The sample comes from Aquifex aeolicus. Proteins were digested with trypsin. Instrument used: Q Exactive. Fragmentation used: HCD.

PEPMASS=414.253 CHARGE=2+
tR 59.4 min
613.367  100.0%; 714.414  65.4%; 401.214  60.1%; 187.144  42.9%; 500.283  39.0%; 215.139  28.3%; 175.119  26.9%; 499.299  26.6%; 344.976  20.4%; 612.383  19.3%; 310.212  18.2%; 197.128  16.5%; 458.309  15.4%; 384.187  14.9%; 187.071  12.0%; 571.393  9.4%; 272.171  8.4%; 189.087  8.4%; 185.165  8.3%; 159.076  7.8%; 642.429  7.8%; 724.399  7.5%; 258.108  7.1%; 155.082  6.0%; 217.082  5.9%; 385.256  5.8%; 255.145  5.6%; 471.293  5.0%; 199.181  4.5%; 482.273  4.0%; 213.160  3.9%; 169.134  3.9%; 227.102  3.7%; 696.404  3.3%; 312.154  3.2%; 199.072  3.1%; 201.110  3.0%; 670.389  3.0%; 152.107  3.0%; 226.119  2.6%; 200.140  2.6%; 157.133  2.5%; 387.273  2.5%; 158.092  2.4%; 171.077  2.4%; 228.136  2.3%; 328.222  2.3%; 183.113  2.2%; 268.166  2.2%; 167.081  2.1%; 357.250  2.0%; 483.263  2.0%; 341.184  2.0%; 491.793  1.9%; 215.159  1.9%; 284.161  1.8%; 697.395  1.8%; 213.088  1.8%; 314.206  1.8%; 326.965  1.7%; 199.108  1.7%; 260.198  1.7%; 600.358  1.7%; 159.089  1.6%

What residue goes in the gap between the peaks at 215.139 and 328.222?
The peaks are 113.083 apart, matching leucine or isoleucine (L/I) with residue mass 113.084.

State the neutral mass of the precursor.
826.491 Da, the result of (m/z minus 1.00728) times 2.

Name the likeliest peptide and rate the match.
ITLVPER
Confidence: 99%
Could also be: none close

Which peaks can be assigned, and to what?
158.092,y1-NH3
175.119,y1
185.165,internal LV-CO
187.144,a2
197.128,b2-H2O
199.108,internal PE-CO
213.160,internal LV
215.139,b2
227.102,internal PE
310.212,b3-H2O
314.206,internal TLV
328.222,b3
384.187,y3-NH3
401.214,y3
482.273,y4-H2O
500.283,y4
613.367,y5
696.404,y6-H2O
697.395,y6-NH3
714.414,y6

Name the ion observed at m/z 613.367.
m/z 613.367 represents y5, namely the last 5 residues (LVPER), charge 1+.

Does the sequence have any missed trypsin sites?
Missed cleavages: none.

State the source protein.
Pyridoxine 5'-phosphate synthase (pdxJ, O67417), residues 88 to 94.

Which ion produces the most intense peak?
The m/z 613.367 peak is y5, meaning the last 5 residues (LVPER), charge 1+.